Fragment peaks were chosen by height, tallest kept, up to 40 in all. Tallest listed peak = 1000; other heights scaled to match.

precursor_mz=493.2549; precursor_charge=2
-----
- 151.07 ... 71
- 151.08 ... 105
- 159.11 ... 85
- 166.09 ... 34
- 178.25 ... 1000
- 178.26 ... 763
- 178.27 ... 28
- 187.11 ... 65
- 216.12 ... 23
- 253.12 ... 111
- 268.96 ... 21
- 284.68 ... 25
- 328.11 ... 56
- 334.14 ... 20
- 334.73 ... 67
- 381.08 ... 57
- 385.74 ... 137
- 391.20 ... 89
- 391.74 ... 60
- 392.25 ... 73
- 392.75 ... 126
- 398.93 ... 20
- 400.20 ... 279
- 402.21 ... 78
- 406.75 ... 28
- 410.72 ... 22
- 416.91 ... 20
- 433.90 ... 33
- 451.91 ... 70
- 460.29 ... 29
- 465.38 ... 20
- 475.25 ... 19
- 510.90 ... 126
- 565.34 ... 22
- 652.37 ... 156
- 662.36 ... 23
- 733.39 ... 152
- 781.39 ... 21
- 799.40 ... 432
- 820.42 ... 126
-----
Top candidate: SVM(+15.99)SKLASF
Confidence: secure, 99%
PTMs: oxidation on M3
Molecular formula: C43H72N10O14S
Error: +0.2 ppm
Matched intensity: 37%
Cleavages seen: 6 of 8
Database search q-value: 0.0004
Protein match: Protein mono-ADP-ribosyltransferase PARP14 (PARP14, Q460N5)
Species: Homo sapiens
Observed mass: 984.495 Da
Residues whose order the peaks leave open: S1-V2, K5-L6
What each peak is:
y7	799.40
y7++	400.20
y6	652.37
b7	733.39
b8	820.42
y2	253.12
y7-H2O++	391.20
a2	159.11
b8-NH3++	402.21
b2	187.11
y1	166.09
b6	662.36
y5	565.34
b8++	410.72
y7-H2O	781.39
b3	334.14

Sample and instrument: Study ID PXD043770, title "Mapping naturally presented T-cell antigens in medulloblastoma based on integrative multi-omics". Origin (species): Homo sapiens. Tissue lysed in CHAPS buffer; HLA-I (W6/32) and HLA-II (Tü39/L243) immunoaffinity purification, TFA elution, ultrafiltration; some ZipTip C18 desalted, others direct injection; label-free DDA on Orbitrap Fusion Lumos. Was there a digestion step? No, the peptides were measured without protease treatment. Instrument used: Orbitrap Fusion Lumos. Fragmentation used: CID.